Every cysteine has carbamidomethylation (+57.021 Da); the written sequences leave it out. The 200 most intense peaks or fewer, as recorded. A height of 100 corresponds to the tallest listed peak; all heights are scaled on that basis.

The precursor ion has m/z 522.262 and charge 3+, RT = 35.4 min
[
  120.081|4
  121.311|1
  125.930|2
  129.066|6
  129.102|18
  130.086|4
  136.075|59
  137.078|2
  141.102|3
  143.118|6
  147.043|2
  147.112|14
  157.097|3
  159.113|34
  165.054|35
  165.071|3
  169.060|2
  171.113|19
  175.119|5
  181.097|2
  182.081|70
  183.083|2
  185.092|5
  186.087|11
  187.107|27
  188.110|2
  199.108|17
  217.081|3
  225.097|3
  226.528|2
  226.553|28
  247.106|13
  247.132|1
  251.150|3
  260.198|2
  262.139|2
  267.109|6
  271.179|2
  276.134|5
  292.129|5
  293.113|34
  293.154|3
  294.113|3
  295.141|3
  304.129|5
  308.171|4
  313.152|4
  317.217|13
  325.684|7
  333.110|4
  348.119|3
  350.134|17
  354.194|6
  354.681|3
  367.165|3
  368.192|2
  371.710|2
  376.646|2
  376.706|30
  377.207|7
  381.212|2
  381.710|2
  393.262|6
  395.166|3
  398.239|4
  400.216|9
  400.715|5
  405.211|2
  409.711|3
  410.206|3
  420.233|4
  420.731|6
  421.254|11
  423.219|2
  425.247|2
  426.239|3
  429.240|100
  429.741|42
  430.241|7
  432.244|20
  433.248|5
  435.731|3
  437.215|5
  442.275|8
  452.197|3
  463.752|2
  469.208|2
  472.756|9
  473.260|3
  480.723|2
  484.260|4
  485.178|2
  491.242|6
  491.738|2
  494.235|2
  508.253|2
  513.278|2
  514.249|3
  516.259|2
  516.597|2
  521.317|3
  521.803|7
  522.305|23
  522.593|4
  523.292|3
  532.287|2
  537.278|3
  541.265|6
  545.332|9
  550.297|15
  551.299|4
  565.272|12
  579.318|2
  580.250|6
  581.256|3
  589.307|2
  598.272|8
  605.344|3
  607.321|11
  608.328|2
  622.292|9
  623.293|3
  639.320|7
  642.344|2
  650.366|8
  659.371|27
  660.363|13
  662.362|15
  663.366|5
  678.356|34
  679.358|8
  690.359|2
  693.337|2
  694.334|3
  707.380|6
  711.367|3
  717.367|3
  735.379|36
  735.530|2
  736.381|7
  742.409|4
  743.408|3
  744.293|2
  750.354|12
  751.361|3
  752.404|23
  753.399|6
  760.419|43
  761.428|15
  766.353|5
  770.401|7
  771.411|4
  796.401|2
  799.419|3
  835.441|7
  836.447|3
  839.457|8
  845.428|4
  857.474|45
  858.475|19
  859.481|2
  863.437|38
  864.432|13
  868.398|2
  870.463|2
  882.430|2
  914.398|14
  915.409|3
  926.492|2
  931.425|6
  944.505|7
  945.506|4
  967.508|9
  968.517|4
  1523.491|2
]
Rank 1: HSEMLPAHGYPGLR
Est. probability: 0.80
Could also be: something else (0.20)
Assigned peaks: 175.12 is y1+, 442.28 is y4+, 605.34 is y5+, 662.36 is y6+, 799.42 is y7+, 400.22 is y7++, 870.46 is y8+, 435.73 is y8++, 967.51 is y9+, 484.26 is y9++, 225.10 is b2+, 485.18 is b4+, 598.27 is b5+, 766.35 is b7+, 480.72 is b9++, 271.18 is y2-NH3+, 425.25 is y4-NH3+, 532.29 is y10-NH3++, 580.25 is b5-H2O+, 516.26 is prec-H2O+++, 136.08 is imm(Y), 137.08 is imm(Y) isotope, 400.72 is y7++ isotope, 516.60 is prec-H2O+++ isotope, 581.26 is b5-H2O+ isotope, 663.37 is y6+ isotope, 968.52 is y9+ isotope

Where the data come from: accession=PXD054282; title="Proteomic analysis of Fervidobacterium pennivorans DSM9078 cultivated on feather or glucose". Sample source (organism): Fervidobacterium pennivorans DSM 9078. Proteolysis was carried out with trypsin. The mass spectrometer used for acquisition was Orbitrap Exploris 480.